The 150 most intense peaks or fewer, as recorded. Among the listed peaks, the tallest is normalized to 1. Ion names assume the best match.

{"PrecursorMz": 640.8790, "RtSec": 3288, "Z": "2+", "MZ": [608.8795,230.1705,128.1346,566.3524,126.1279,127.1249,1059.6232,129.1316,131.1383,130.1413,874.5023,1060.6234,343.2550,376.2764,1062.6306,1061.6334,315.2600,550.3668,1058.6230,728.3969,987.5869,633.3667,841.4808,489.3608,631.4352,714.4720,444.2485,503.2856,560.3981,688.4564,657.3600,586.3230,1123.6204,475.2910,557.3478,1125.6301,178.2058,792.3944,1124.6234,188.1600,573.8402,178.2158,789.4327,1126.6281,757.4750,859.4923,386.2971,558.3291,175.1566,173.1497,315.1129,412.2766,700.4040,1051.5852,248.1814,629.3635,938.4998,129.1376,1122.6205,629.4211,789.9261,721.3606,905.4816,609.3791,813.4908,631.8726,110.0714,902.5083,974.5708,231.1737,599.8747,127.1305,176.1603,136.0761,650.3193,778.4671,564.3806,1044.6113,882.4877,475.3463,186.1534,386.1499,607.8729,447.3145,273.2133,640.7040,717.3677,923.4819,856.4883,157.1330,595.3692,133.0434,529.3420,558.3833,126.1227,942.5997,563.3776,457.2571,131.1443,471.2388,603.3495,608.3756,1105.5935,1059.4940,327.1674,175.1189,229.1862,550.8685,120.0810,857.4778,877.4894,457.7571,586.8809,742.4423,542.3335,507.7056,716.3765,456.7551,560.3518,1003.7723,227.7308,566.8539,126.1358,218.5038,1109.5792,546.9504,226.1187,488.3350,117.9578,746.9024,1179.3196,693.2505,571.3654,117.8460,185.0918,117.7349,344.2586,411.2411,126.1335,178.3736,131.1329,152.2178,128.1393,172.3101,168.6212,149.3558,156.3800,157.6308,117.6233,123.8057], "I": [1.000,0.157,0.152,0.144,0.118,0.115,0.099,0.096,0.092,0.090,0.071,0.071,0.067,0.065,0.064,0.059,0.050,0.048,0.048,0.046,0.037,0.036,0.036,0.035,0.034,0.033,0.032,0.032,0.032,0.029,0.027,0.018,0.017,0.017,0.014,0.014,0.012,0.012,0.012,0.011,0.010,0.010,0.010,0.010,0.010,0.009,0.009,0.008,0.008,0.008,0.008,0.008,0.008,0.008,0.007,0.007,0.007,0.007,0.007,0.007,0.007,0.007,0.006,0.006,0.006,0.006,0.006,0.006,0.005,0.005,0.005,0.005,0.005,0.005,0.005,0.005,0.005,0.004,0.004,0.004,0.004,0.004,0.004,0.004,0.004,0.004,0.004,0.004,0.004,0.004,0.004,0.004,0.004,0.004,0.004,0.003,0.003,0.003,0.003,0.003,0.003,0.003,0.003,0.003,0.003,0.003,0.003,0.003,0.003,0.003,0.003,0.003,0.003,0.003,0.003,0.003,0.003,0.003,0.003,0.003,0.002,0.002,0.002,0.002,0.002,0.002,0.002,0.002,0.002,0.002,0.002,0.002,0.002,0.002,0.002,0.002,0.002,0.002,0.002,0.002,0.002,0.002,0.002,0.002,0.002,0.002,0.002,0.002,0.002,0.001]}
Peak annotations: 376.2764 y1 +K[TMT6plex] | 489.3608 y2 +L | 560.3981 y3 +A | 631.4352 y4 +A | 778.4671 y5 +M[Oxidation] | 938.4998 y6 +C[Carbamidomethyl] | 343.2550 b1 +[TMT6plex]-L | 503.2856 b2 +C[Carbamidomethyl] | 650.3193 b3 +M[Oxidation] | 721.3606 b4 +A | 792.3944 b5 +A | 905.4816 b6 +L | 714.4720 y5-CH4SO | 874.5023 y6-CH4SO | 586.3230 b3-CH4SO | 657.3600 b4-CH4SO | 728.3969 b5-CH4SO | 841.4808 b6-CH4SO | 315.2600 a1 | 475.2910 a2 | 877.4894 a6 | 608.8795 parent-CH4SO^2 | 631.8726 parent-H2O^2 | 133.0434 imm. C(cam) | 230.1705 intact tag | 126.1227 reporter ion | 126.1279 reporter ion | 126.1335 reporter ion | 126.1358 reporter ion | 127.1249 reporter ion | 127.1305 reporter ion | 128.1346 reporter ion | 128.1393 reporter ion | 129.1316 reporter ion | 129.1376 reporter ion | 130.1413 reporter ion | 131.1329 reporter ion | 131.1383 reporter ion | 131.1443 reporter ion | 231.1737 intact tag iso1 | 344.2586 b1 iso1 | 609.3791 parent-CH4SO^2 iso1
Rank 1: [TMT6plex]-LC[Carbamidomethyl]M[Oxidation]AALK[TMT6plex]
Est. probability: 90%
PTMs: a TMT 6/10/11-plex tag on the N-terminus, carbamidomethylation on C2, oxidation on M3 and a TMT 6/10/11-plex tag on K7; Elemental formula: C50[13C]8H103N11[15N]2O14S2; Calculated mass: 1279.7398 Da; Mass error: +2.8 ppm; Share of listed intensity explained: 69%; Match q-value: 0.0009

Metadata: Sample: Felis catus. Proteins were digested with trypsin. The spectra were recorded on Orbitrap Fusion Lumos.